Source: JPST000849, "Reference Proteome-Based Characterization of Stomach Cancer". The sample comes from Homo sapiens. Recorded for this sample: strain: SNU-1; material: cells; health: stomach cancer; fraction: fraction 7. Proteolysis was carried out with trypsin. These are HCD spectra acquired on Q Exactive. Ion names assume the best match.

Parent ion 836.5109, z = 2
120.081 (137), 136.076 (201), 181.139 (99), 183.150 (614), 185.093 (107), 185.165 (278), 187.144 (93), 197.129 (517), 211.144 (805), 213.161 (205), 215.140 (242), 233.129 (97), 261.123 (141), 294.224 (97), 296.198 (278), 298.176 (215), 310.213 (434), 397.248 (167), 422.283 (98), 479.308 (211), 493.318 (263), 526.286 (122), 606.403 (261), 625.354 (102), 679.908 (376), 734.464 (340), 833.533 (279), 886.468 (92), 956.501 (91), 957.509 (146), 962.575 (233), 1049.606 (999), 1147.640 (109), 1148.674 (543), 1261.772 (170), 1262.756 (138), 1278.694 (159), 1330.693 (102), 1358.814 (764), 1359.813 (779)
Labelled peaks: y1 at 181.139; int(PL-28) at 183.150; int(LV-28) at 185.165; a2 at 187.144; b2-18 at 197.129; int(PL) at 211.144; int(LV) at 213.161; b2 at 215.140; y2 at 294.224; b3-18 at 296.198; int(TVP) at 298.176; int(VPL) at 310.213; int(PLVS) at 397.248; y3 at 422.283; y4 at 493.318; int(PLVSE) at 526.286; y5 at 606.403; int(PLVSEV) at 625.354; y12(2+) at 679.908; y6 at 734.464; y7 at 833.533; y8 at 962.575; y9 at 1049.606; y10 at 1148.674; y12 at 1358.814; y12 13C at 1359.813
Putative peptide: ITVPLVSEVQIAQLR[Label:13C(6)] 99%
Chemical formula: C69[13C]6H132N20O22
Bond coverage: 12 of 14
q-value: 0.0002
Source protein: Extended synaptotagmin-2 (ESYT2, A0FGR8)
Taxon: Homo sapiens
Neutral mass: 1671.007 Da